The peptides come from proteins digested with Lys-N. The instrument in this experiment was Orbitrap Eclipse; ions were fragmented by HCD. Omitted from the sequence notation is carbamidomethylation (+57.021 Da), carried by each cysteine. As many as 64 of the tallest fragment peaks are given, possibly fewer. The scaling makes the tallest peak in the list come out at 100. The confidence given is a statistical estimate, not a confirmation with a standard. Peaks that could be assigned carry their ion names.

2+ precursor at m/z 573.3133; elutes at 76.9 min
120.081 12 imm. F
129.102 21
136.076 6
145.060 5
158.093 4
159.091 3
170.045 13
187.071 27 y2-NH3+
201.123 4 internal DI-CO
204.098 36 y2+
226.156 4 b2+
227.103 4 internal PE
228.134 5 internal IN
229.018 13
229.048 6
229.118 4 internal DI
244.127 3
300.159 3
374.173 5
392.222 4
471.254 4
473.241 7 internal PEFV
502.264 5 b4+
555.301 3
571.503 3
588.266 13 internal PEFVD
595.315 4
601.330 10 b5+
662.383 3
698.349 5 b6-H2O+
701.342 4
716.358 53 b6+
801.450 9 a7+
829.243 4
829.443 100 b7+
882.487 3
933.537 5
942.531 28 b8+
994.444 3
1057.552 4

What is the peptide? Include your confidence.
1) KPEFVDIINA (0.99)

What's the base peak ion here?
mz=829.443; ion=b7+; description=the first 7 residues (KPEFVDI), charge 1+

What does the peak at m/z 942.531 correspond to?
For m/z 942.531, the assignment is b8+: the first 8 residues (KPEFVDII), charge 1+.